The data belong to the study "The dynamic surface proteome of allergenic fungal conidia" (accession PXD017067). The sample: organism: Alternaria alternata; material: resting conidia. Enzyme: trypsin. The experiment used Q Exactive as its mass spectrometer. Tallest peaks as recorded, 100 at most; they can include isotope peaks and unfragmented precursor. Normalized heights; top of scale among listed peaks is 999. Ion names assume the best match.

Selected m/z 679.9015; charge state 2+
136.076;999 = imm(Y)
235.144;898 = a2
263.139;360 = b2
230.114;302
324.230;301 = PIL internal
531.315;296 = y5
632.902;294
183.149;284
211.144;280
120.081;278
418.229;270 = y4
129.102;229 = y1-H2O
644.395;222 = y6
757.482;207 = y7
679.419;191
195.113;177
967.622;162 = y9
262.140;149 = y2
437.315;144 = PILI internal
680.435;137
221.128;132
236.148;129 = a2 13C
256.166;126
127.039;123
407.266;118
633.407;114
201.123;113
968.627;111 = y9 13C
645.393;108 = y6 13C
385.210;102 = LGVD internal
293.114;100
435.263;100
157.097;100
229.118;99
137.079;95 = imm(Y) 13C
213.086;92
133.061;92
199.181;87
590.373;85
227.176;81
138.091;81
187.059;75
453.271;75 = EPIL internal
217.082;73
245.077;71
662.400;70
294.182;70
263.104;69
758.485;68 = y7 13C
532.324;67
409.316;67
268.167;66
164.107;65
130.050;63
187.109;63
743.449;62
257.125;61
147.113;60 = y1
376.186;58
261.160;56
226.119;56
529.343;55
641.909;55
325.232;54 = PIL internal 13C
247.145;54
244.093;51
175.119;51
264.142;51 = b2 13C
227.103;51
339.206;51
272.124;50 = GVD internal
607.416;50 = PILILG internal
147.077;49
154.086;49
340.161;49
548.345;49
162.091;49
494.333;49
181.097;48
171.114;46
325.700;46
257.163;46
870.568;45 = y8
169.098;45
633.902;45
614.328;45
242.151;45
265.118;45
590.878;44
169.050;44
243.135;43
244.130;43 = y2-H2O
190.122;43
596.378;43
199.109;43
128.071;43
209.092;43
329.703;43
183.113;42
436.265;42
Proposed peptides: {"VYEPILILGVDK": "99%"}
Formula: C65H107N13O18
Precursor mass error: +2.0 ppm
Intensity explained: 46%
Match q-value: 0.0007
Precursor neutral mass: 1357.788 Da
Stretches of unproven order: V1-Y2, G9-V10